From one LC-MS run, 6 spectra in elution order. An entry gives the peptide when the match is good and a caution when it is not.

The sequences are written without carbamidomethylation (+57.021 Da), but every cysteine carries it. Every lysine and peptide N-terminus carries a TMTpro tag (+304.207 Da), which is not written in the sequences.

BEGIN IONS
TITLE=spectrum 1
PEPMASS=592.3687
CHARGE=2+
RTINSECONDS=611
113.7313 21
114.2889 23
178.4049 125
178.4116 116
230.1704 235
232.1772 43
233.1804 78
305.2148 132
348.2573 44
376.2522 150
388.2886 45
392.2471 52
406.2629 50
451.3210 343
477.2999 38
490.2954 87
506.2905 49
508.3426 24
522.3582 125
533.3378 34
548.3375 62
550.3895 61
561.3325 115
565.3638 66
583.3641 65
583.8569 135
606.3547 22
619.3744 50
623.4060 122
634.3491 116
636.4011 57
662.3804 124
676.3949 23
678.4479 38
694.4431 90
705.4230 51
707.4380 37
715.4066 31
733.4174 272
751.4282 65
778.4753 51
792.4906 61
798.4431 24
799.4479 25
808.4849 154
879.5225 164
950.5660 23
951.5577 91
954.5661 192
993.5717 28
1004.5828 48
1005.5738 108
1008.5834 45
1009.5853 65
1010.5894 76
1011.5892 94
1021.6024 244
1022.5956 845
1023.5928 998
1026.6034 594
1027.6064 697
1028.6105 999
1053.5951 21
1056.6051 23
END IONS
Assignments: y_1 at 451.3210, b_6 at 733.4174, precursor-NH3^2 at 583.8569, intact tag at 305.2148, y_3 at 565.3638, precursor-H2O^2 at 583.3641, b_3 at 548.3375, y_4 at 636.4011, a_6 at 705.4230, y_6 at 778.4753, b_1 at 406.2629, b_4 at 619.3744, b_2 at 477.2999, y_5 at 707.4380, b_6-H2O at 715.4066, y_2 at 508.3426, b_5 at 676.3949
Potential peptides:
  TAAAGGK (90%)
From protein: Histone H1.10 (H1-10, Q92522)
Residues: 189-195
Precursor neutral mass: 1182.723 Da

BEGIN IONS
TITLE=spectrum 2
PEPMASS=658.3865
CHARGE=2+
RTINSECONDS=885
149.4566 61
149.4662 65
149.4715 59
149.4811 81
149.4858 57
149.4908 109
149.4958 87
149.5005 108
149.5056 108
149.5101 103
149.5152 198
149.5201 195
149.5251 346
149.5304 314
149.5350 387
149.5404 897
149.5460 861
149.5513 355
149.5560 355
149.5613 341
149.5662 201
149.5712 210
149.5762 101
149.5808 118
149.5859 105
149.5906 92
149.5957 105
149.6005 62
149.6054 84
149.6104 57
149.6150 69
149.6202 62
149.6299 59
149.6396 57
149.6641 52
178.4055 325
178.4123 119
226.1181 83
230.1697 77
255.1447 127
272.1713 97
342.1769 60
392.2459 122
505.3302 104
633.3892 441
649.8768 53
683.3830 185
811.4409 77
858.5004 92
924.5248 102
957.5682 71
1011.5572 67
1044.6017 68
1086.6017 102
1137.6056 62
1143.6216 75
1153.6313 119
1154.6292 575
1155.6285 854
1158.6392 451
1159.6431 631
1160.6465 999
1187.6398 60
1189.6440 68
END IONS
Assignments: b_3 at 633.3892, y_6 at 683.3830, y_2-NH3 at 255.1447, b_1 at 392.2459, b_2 at 505.3302, y_8 at 924.5248, y_2 at 272.1713, b_5 at 858.5004, y_7 at 811.4409, b_6 at 957.5682, b_7 at 1044.6017, y_3-NH3 at 342.1769, precursor-NH3^2 at 649.8768
Potential peptides:
  SIQPQVSPR (90%)
From protein: Growth factor receptor-bound protein 10 (GRB10, Q13322)
Residues: 98-106
Precursor neutral mass: 1314.758 Da

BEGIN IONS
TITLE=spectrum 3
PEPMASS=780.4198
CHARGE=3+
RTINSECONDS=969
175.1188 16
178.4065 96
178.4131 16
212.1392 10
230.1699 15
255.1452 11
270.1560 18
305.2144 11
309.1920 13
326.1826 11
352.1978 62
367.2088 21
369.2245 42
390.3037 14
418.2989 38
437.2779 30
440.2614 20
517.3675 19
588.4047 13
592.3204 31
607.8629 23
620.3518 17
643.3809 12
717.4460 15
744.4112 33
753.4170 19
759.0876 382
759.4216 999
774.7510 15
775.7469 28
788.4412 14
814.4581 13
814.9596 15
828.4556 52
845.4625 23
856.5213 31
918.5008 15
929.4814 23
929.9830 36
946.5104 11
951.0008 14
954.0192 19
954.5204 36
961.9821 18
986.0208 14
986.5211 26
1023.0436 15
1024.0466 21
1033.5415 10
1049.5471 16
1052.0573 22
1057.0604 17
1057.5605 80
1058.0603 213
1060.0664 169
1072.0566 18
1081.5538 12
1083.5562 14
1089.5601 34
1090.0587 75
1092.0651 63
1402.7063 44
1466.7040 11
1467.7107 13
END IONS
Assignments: precursor-CH4SO^3+i at 759.4216, precursor-CH4SO^3 at 759.0876, y_3-NH3 at 352.1978, b_14^2 at 828.4556, y_15-CH4SO at 1402.7063, y_3 at 369.2245, b_1 at 418.2989, b_12^2 at 744.4112, b_5-NH3 at 856.5213, b_5^2 at 437.2779, b_17^2+i at 986.5211, y_9-CH4SO at 845.4625, y_4 at 440.2614, b_2 at 517.3675, y_6-CH4SO at 620.3518, y_1 at 175.1188, precursor-NH3^3 at 774.7510, b_4 at 717.4460, a_1 at 390.3037, b_17^2 at 986.0208, y_8-CH4SO at 788.4412, b_3 at 588.4047, y_15+i at 1467.7107, y_10-CH4SO at 946.5104, intact tag at 305.2144, y_2-NH3 at 255.1452, y_15 at 1466.7040, y_11-CH4SO at 1033.5415
Potential peptides:
  IVAERPGTNSTGPAPM[Oxidation]APPR (90%)
From protein: Transcription intermediary factor 1-beta (TRIM28, Q13263)
Residues: 408-427
Precursor neutral mass: 2338.238 Da

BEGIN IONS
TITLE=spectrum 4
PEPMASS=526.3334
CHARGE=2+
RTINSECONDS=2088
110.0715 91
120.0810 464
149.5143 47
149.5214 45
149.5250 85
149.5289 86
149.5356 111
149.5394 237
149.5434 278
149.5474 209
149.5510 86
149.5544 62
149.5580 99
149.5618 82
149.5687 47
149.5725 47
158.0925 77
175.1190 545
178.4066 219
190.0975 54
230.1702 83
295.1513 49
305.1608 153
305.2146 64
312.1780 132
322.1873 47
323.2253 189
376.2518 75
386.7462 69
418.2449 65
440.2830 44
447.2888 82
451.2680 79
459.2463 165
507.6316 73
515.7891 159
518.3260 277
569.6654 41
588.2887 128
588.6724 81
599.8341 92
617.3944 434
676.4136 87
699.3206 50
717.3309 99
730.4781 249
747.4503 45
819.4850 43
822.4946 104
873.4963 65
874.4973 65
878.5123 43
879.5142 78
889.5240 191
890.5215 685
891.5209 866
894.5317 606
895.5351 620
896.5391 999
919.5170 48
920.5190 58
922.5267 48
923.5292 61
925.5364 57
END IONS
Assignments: y_1 at 175.1190, immonium F at 120.0810, b_3 at 518.3260, y_6 at 676.4136, b_2 at 447.2888, y_1-NH3 at 158.0925, b_1 at 376.2518, intact tag at 305.2146
Potential peptides:
  AAAFVLR (65%)
  AAAVFLR (15%)
Precursor neutral mass: 1050.652 Da

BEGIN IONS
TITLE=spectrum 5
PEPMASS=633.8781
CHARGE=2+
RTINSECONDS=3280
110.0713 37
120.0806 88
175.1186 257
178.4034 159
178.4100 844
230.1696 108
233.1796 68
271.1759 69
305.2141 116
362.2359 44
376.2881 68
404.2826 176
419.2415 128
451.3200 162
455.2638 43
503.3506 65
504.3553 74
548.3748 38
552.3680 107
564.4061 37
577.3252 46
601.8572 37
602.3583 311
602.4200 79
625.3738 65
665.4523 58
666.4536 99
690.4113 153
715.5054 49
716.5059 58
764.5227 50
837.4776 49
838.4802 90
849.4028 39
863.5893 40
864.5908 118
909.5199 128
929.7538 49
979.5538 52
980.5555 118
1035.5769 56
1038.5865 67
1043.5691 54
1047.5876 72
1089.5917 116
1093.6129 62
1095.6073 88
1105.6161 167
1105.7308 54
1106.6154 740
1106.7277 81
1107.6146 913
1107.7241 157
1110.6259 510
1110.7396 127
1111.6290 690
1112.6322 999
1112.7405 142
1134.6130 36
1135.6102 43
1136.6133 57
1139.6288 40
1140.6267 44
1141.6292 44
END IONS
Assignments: y_1 at 175.1186, b_4 at 690.4113, intact tag at 305.2141, immonium F at 120.0806, y_2-NH3 at 271.1759, b_7 at 979.5538, b_5 at 837.4776, b_3 at 577.3252, b_1 at 362.2359
Potential peptides:
  GQSLFAALR (90%)
From protein: FERM domain-containing protein 8 (FRMD8, Q9BZ67)
Residues: 209-217
Precursor neutral mass: 1265.742 Da

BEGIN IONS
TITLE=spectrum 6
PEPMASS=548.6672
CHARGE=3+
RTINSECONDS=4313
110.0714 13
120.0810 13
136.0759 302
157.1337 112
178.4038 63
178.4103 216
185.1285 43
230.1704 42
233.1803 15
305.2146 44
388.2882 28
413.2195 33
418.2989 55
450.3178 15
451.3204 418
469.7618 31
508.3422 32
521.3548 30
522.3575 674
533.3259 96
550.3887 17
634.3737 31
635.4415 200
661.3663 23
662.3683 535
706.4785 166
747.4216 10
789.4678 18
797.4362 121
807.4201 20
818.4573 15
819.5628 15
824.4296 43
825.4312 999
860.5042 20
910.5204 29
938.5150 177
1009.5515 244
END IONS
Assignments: b_4 at 825.4312, y_2 at 522.3575, b_3 at 662.3683, y_1 at 451.3204, immonium Y at 136.0759, b_6 at 1009.5515, y_3 at 635.4415, b_5 at 938.5150, y_4 at 706.4785, a_4 at 797.4362, IA-CO internal at 157.1337, b_2 at 533.3259, b_1 at 418.2989, intact tag at 305.2146, IA internal at 185.1285, a_3 at 634.3737, a_5 at 910.5204, b_4-H2O at 807.4201, y_5 at 819.5628
Potential peptides:
  LDEYIAIAK (99%)
Precursor neutral mass: 1642.980 Da

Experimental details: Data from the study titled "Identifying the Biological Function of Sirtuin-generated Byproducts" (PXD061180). The sample derives from Homo sapiens. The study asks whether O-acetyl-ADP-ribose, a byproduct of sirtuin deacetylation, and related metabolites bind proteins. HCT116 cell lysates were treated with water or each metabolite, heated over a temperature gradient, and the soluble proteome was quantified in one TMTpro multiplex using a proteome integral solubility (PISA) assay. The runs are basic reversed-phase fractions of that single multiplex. Sample conditions: strain: HCT116; material: cell lysate; extract: soluble fraction after 48-58 °C heat gradient; multiplexed treatments: water control, O-acetyl-ADP-ribose, ADP-ribose, nicotinamide, NAD, AMP (1 mM each). Digestion enzyme: trypsin. Acquisition details: instrument Orbitrap Fusion Lumos, fragmentation HCD.